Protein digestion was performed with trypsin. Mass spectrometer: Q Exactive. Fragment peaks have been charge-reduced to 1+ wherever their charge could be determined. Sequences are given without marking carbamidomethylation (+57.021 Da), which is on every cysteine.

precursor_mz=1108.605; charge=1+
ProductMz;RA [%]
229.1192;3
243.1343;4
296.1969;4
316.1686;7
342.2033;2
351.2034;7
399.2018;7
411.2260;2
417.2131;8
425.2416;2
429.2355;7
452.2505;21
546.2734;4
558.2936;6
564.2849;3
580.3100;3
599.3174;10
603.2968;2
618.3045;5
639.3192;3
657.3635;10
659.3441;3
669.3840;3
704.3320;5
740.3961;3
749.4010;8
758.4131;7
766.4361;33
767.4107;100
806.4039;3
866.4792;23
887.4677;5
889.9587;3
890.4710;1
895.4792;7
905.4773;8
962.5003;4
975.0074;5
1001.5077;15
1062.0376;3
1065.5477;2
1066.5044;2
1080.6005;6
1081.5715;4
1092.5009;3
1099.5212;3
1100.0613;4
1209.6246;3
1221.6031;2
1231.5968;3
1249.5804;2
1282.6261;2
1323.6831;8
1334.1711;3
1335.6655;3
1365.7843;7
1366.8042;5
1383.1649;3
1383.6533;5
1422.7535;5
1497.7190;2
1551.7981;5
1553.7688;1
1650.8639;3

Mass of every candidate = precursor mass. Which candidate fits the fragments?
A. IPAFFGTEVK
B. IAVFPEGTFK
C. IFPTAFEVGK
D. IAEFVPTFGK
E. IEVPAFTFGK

Choose E, IEVPAFTFGK. Matched b and y fragment ions: 1 for A, 3 for B, 3 for C, 6 for D and 11 for E.

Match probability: 99%
Fragment annotation:
- 229.1192: internal EV
- 243.1343: b2
- 316.1686: internal PAF
- 342.2033: b3
- 351.2034: y3
- 417.2131: internal PAFT
- 452.2505: y4
- 564.2849: internal PAFTF
- 599.3174: y5
- 657.3635: b6
- 740.3961: b7-H2O
- 749.4010: y7-H2O
- 758.4131: b7
- 767.4107: y7
- 866.4792: y8
- 887.4677: b8-H2O
- 905.4773: b8
- 962.5003: b9